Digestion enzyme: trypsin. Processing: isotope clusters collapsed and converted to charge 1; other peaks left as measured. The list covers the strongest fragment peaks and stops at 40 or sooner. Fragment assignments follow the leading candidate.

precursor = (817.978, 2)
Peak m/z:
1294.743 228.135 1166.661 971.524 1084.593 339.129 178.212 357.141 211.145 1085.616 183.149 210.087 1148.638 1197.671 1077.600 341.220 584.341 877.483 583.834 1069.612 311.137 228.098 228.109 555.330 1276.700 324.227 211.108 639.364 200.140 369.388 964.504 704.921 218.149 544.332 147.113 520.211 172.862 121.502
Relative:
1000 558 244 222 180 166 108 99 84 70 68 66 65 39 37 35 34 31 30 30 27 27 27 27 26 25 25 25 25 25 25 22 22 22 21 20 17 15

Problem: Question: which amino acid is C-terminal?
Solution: Residue: lysine (K).

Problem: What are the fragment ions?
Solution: 1294.743 y12 | 228.135 b2 | 971.524 y9 | 1084.593 y10 | 211.145 internal IP | 183.149 internal IP-CO | 1197.671 y11 | 341.220 b3 | 555.330 y5 | 324.227 internal IPL | 211.108 b2-NH3 | 639.364 y12-NH3²⁺ | 200.140 a2 | 218.149 y2 | 147.113 y1

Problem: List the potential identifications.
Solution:
* INIPLLSDLTHSIAK (prob. 0.99)

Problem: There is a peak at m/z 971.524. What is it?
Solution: Identity of m/z 971.524: y9 - the last 9 residues (SDLTHSIAK), charge 1+.

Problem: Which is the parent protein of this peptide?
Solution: thioredoxin-dependent peroxiredoxin (LOC113500774, A0A7E5WAJ8, Trichoplusia ni), residues 146 to 160.

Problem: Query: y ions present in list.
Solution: y1, y2, y5, y9, y10, y11 and y12.